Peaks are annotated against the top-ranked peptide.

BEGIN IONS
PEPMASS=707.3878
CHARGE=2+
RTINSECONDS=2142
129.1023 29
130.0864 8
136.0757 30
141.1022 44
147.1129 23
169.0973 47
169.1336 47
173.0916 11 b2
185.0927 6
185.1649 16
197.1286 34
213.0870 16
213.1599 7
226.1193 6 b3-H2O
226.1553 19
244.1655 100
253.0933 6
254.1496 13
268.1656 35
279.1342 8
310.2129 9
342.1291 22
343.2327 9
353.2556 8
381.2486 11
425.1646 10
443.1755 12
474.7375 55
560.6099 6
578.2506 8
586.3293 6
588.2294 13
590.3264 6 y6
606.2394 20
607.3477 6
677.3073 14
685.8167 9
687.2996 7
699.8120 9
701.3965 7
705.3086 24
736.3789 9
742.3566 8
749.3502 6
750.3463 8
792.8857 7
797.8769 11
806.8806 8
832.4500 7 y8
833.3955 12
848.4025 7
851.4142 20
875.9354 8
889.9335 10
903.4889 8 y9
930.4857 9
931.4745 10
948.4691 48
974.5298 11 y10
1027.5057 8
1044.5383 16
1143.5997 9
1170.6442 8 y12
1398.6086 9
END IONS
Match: TAAPVAAELAGVTSR (highly likely)
Precursor mass error: -0.9 ppm | Share of listed intensity explained: 6% | Precursor neutral mass: 1412.761 Da | Order not shown by the fragments: T1-A2, P4-V5, E8-L9, A10-R15

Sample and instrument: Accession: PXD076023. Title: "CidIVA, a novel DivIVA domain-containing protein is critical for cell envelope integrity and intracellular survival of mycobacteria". Conditions of this sample: organism: Mycobacterium smegmatis; material: cell lysate immunoprecipitate; treatment: anti-FLAG pull-down; time: 12 h growth. Proteins were proteolysed with trypsin. MS2 spectra: HCD, acquired on orbitrap.